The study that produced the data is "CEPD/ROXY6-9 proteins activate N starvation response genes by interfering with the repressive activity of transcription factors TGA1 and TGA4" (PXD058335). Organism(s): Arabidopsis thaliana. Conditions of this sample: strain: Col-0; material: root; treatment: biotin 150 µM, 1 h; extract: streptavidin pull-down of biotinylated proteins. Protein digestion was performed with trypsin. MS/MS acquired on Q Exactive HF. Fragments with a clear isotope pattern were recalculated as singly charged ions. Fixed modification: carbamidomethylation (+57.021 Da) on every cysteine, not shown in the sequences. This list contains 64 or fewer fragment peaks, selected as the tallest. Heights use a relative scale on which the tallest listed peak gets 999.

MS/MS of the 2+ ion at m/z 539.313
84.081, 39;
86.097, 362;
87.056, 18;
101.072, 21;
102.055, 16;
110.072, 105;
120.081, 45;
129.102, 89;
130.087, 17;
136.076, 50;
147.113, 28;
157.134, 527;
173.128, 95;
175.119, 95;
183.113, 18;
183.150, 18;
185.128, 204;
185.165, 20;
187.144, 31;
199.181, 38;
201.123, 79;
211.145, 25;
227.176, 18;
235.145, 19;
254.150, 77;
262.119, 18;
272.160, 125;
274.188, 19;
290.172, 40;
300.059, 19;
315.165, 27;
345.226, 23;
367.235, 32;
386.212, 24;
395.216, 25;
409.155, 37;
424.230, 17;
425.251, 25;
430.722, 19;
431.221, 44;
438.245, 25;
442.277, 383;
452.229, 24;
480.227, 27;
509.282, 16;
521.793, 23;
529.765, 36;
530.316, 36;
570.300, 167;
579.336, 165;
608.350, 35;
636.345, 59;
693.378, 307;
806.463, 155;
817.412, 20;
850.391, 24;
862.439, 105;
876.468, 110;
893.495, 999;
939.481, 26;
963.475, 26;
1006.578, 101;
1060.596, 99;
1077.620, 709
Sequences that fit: {"AISLNHPGIR": "very strong"}
Modified residues: none
Molecular formula: C47H80N16O13
Calculated mass: 1076.6091 Da
Specificity: one end was not made by the enzyme
Order not shown by the fragments: G8-I9
Matched peaks:
84.081, 39 <unassigned>;
86.097, 362 <Imm-L/I>;
87.056, 18 <Imm-N>;
101.072, 21 <unassigned>;
102.055, 16 <unassigned>;
110.072, 105 <Imm-H>;
120.081, 45 <unassigned>;
129.102, 89 <unassigned>;
130.087, 17 <unassigned>;
136.076, 50 <unassigned>;
147.113, 28 <unassigned>;
157.134, 527 <a2+>;
173.128, 95 <int IS-CO>;
175.119, 95 <y1+>;
183.113, 18 <int IS-H2O>;
183.150, 18 <unassigned>;
185.128, 204 <b2+>;
185.165, 20 <unassigned>;
187.144, 31 <unassigned>;
199.181, 38 <unassigned>;
201.123, 79 <int IS>;
211.145, 25 <unassigned>;
227.176, 18 <unassigned>;
235.145, 19 <unassigned>;
254.150, 77 <b3-H2O+>;
262.119, 18 <unassigned>;
272.160, 125 <b3+>;
274.188, 19 <unassigned>;
290.172, 40 <y5++>;
300.059, 19 <unassigned>;
315.165, 27 <int SLN>;
345.226, 23 <y3+>;
367.235, 32 <b4-H2O+>;
386.212, 24 <unassigned>;
395.216, 25 <unassigned>;
409.155, 37 <unassigned>;
424.230, 17 <unassigned>;
425.251, 25 <y4-NH3+>;
430.722, 19 <unassigned>;
431.221, 44 <unassigned>;
438.245, 25 <y8-H2O++>;
442.277, 383 <y4+>;
452.229, 24 <unassigned>;
480.227, 27 <unassigned>;
509.282, 16 <unassigned>;
521.793, 23 <unassigned>;
529.765, 36 <unassigned>;
530.316, 36 <unassigned>;
570.300, 167 <unassigned>;
579.336, 165 <y5+>;
608.350, 35 <a6+>;
636.345, 59 <b6+>;
693.378, 307 <y6+>;
806.463, 155 <y7+>;
817.412, 20 <unassigned>;
850.391, 24 <unassigned>;
862.439, 105 <unassigned>;
876.468, 110 <y8-NH3+>;
893.495, 999 <y8+>;
939.481, 26 <unassigned>;
963.475, 26 <unassigned>;
1006.578, 101 <y9+>;
1060.596, 99 <unassigned>;
1077.620, 709 <parent+>